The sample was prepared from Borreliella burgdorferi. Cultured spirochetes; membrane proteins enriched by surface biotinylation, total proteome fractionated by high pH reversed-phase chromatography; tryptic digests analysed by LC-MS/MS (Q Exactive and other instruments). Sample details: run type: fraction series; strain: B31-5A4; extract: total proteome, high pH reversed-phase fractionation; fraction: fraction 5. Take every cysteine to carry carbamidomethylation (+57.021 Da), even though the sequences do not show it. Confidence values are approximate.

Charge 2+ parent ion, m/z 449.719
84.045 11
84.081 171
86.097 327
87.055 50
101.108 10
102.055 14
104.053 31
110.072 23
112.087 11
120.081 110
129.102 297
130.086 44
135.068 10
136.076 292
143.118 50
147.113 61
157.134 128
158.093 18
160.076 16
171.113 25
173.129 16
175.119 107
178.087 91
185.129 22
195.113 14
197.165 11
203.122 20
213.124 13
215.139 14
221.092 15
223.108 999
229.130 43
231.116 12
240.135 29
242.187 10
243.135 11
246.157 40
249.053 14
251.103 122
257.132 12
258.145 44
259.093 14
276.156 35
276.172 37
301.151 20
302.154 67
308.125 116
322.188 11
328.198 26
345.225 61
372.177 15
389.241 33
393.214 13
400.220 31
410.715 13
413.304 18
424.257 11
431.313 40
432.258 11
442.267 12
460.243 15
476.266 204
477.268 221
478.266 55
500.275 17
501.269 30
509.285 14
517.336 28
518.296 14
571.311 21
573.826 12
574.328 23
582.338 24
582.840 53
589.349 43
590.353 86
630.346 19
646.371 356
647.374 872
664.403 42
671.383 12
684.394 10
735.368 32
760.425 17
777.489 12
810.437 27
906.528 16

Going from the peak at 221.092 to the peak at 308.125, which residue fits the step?
The spacing comes out at 87.033. That corresponds to serine (S), residue mass 87.032.

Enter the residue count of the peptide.
The peptide has 7 residues.

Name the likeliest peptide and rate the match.
- YGSW[+15.9949]IEK: confident

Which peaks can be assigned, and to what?
imm(L/I) = 86.097, y1-H2O = 129.102, imm(Y) = 136.076, imm(K-NH3) = 84.081, b3 = 308.125, y1 = 147.113, y1-NH3 = 130.086, y2-H2O = 258.145, y2 = 276.156, y3 = 389.241, y6 = 735.368, b2 = 221.092, imm(E) = 102.055, imm(E-H2O) = 84.045, imm(K) = 101.108

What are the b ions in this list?
b2 and b3.

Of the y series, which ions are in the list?
y1, y2, y3 and y6.

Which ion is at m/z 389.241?
m/z 389.241: y3, the last 3 residues (IEK), charge 1+.